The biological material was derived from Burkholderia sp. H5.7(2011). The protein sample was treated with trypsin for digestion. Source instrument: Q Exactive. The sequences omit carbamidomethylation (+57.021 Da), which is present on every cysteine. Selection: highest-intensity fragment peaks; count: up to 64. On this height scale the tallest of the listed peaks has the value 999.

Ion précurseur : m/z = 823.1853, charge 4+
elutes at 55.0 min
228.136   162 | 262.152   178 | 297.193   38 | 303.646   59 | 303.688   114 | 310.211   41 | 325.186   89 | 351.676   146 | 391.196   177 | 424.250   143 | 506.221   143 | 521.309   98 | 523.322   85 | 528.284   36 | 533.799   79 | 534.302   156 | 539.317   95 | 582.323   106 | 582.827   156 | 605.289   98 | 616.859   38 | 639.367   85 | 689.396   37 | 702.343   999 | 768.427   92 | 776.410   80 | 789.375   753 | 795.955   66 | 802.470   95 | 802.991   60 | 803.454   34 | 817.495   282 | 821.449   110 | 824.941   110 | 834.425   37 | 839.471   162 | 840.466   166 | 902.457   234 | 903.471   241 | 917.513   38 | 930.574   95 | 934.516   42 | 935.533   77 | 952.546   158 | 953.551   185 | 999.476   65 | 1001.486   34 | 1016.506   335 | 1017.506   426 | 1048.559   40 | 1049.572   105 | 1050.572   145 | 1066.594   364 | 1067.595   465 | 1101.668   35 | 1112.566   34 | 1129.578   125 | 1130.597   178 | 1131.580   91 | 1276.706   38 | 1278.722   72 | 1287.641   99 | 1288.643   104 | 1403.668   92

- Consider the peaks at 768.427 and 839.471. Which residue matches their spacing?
  Gap 71.044: alanine (A), residue mass 71.037.

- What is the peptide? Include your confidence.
  GPLGTITQAINPLVNVANNDGTLNLSPVDESR
Estimated probability: 99%

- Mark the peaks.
  - 228.14: int. IN
- 262.15: y2
- 297.19: a4
- 310.21: int. PLV
- 325.19: b4
- 351.68: y6++
- 391.20: y3
- 506.22: y4
- 521.31: b6-H2O
- 523.32: int. PLVNV
- 539.32: b6
- 605.29: y5
- 702.34: y6
- 768.43: b8
- 789.38: y7
- 821.45: b9-H2O
- 839.47: b9
- 902.46: y8
- 935.53: b10-NH3
- 952.55: b10
- 953.55: b10 isotope
- 999.48: y9-NH3
- 1016.51: y9
- 1017.51: y9 isotope
- 1049.57: b11-NH3
- 1066.59: b11
- 1067.60: b11 isotope
- 1112.57: y21++
- 1129.58: y10
- 1276.71: b13
- 1287.64: y12
- 1288.64: y12 isotope

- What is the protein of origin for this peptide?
  Large ribosomal subunit protein uL6 (rplF, A0AA88Z7M0, Burkholderia cepacia), residues 27 to 58.

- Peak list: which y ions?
  y2, y3, y4, y5, y6, y7, y8, y9, y10, y12 and y21.

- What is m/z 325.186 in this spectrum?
  The peak at m/z 325.186 is b4: the first 4 residues (GPLG), charge 1+.